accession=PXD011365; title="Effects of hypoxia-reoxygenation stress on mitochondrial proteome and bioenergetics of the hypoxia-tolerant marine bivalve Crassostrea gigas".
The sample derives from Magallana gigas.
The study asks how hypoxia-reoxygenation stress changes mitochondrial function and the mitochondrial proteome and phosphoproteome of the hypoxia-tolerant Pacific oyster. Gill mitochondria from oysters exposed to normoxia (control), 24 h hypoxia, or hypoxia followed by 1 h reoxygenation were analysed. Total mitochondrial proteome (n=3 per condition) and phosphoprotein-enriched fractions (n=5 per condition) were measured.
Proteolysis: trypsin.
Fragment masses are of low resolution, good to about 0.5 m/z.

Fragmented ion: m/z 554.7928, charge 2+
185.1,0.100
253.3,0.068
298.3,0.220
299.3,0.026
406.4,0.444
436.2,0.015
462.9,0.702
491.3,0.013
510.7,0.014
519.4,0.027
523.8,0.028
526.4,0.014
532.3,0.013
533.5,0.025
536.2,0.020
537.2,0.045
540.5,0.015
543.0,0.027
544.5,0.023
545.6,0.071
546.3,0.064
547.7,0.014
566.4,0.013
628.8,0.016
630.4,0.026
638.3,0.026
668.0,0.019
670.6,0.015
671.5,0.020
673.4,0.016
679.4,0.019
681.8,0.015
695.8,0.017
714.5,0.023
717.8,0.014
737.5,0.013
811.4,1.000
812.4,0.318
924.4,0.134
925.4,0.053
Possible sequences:
1. AILPYDFNR | 0.99
Elemental formula: C52H77N13O14
Theoretical neutral mass: 1107.5713 Da
Precursor error: -0.2 ppm
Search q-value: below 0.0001
Observed mass: 1107.571 Da
Residues whose order the peaks leave open: P4-D6, F7-R9
Annotated peaks:
436.2 → y3
811.4 → y6
406.4 → y6 2+
924.4 → y7
462.9 → y7 2+
519.4 → y8 2+
185.1 → b2
298.3 → b3
812.4 → y6 13C
925.4 → y7 13C